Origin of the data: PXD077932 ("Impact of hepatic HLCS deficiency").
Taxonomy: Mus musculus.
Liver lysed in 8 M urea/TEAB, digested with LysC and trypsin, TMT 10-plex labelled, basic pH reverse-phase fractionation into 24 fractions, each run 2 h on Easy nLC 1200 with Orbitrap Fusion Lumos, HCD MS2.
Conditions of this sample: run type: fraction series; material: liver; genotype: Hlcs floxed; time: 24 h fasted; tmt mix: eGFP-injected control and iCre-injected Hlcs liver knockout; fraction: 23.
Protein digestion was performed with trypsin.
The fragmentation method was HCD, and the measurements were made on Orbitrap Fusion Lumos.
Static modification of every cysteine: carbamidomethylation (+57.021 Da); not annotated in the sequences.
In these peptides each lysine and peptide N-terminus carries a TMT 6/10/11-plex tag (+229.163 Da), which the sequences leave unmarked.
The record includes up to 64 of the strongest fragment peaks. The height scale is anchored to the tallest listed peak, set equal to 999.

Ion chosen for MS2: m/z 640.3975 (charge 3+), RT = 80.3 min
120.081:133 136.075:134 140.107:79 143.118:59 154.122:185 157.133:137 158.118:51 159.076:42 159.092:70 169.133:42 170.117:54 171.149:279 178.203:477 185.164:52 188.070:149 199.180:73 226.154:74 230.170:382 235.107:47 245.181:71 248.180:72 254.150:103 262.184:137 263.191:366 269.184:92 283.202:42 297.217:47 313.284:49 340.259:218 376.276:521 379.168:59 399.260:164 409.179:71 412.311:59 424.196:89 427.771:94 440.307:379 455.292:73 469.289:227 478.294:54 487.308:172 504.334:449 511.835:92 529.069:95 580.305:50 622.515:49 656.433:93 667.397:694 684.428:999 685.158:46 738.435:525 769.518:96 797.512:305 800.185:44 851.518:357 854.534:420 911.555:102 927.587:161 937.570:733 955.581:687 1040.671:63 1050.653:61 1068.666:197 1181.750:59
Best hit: PLPFLGTILAYQK
Estimated confidence: 0.99
Modified residues: only the fixed ones | Molecular formula: C88[13C]8H153N17[15N]2O21 | Calculated monoisotopic mass: 1918.1698 Da | Bonds covered: 10 of 12 | From protein: Cytochrome P450 3A13 (Cyp3a13, Q64464) | Measured neutral mass: 1918.171 Da | Residues the ladder does not order: P1-L2, P3-F4
Annotation: 376.28 -> y(1)+; 504.33 -> y(2)+; 667.40 -> y(3)+; 738.44 -> y(4)+; 851.52 -> y(5)+; 440.31 -> b(2)+; 684.43 -> b(4)+; 797.51 -> b(5)+; 854.53 -> b(6)+; 955.58 -> b(7)+; 1068.67 -> b(8)+; 1181.75 -> b(9)+; 487.31 -> y(2)-NH3+; 937.57 -> b(7)-H2O+; 1050.65 -> b(8)-H2O+; 412.31 -> a(2)+; 656.43 -> a(4)+; 769.52 -> a(5)+; 927.59 -> a(7)+; 1040.67 -> a(8)+; 159.08 -> int(GT); 235.11 -> int(AY); 399.26 -> int(TILA); 120.08 -> immonium F; 136.08 -> immonium Y; 230.17 -> tag ion